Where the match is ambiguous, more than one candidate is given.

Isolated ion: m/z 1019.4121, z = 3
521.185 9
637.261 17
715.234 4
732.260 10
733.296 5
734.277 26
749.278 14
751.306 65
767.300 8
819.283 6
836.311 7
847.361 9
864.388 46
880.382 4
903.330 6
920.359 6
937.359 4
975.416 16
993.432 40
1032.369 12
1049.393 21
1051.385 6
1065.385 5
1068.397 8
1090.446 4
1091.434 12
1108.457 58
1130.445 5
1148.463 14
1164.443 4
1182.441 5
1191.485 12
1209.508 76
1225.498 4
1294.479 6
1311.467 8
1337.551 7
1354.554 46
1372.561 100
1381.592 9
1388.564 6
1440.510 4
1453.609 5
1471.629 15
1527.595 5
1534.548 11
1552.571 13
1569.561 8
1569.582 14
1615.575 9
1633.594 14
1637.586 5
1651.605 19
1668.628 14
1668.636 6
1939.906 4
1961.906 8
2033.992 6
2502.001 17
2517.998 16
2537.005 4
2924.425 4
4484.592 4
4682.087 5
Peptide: M[+15.9949]MNQPMSTM[+15.9949]NEEEVYTDEINSEDMR - 50% or MM[+15.9949]NQPMSTM[+15.9949]NEEEVYTDEINSEDMR - 45%
The fragments leave the site open.
Protein match: Exosporium cysteine rich protein (CdeC, Q18AS2) | Location: 11-35 | Protein's organism: Clostridioides difficile | Neutral mass: 3055.214 Da
Fragment assignments under the best match:
y11	1372.561
y10	1209.508
y6	751.306
y9	1108.457
y7	864.388
y11-H2O	1354.554
y8	993.432
y6-NH3	734.277
y5	637.261
y21-H2O	2517.998
y8-H2O	975.416
y12	1471.629
b6	749.278
y10-H2O	1191.485
y9-NH3	1091.434
y7-NH3	847.361
b4	521.185
b7	836.311
b7-NH3	819.283
y6-H2O	733.296
y9-H2O	1090.446
b8	937.359

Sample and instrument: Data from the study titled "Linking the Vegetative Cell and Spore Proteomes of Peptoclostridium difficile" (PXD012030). The sample originates from Clostridioides difficile 630. Recorded for this sample: strain: 630; method: 15N metabolic labelling; ZIC-HILIC fractionation; nanoLC FT-ICR MS/MS. For digestion, trypsin was used.